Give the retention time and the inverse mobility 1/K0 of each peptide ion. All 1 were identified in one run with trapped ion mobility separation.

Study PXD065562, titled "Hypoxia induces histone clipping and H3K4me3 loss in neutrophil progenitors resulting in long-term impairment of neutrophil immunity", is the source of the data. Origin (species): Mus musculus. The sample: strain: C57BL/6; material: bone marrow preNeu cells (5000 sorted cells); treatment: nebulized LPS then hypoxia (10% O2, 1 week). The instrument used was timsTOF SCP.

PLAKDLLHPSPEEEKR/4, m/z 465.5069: 15.1 min, 1/K0 0.846